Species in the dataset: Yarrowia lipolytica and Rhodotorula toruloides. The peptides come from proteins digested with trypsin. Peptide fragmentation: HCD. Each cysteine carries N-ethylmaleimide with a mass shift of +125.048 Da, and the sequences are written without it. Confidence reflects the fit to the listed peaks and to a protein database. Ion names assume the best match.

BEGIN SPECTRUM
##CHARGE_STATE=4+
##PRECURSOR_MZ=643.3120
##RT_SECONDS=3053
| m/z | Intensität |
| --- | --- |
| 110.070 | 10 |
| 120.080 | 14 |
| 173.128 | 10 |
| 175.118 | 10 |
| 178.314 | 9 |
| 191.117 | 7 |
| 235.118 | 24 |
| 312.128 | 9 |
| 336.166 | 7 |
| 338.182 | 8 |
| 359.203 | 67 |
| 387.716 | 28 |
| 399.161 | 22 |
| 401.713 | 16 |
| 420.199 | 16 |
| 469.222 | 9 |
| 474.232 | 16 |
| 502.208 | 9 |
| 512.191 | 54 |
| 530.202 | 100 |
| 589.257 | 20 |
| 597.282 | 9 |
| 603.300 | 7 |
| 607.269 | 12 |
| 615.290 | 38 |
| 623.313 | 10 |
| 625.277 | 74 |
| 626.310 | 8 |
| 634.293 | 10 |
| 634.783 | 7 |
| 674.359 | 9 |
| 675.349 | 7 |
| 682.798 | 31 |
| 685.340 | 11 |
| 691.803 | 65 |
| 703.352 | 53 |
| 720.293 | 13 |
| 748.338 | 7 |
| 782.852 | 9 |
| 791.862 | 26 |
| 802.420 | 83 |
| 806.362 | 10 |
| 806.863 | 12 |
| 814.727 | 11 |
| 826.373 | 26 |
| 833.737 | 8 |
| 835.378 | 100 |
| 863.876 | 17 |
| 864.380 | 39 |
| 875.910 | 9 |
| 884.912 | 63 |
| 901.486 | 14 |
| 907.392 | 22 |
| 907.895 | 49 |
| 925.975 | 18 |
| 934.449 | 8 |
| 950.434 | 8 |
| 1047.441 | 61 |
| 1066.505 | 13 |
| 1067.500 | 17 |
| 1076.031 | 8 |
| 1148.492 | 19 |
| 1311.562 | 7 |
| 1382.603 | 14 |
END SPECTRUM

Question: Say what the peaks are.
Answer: 835.378 [y15^2], 802.420 [b9], 359.203 [y3], 691.803 [y12^2], 884.912 [y16^2], 1047.441 [y9], 703.352 [b8], 682.798 [y12-18^2], 826.373 [y15-18^2], 791.862 [y14^2], 235.118 [internal HP], 589.257 [y5], 1148.492 [y10], 925.975 [b19^2], 1067.500 [y20-17^2], 474.232 [y4], 420.199 [b5], 401.713 [b9^2], 1382.603 [y12], 901.486 [b10], 720.293 [y6], 814.727 [y23^3], 685.340 [y19^3], 175.118 [y1], 110.070 [H immonium], 875.910 [y16-18^2], 782.852 [y14-18^2], 934.449 [y17^2], 1076.031 [y20^2], 833.737 [y24^3], 748.338 [y13^2], 336.166 [internal PHT]

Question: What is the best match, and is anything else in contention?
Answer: AGPGHPSVVVSSLPHTPTEMDDPSR
Conf.: confident

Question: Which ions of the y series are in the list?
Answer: y1, y3, y4, y5, y6, y9, y10, y12, y13, y14, y15, y16, y17, y19, y20, y23 and y24.

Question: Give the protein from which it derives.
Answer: BHLH domain-containing protein (FGENESH: predicted gene_5.282, A0A0K3CI37, Rhodotorula toruloides), residues 419 to 443; the same sequence is also encoded elsewhere (other genes: 1).

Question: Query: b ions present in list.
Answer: b5, b8, b9, b10 and b19.

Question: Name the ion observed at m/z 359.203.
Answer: m/z 359.203 is identified as y3, representing the last 3 residues (PSR), charge 1+.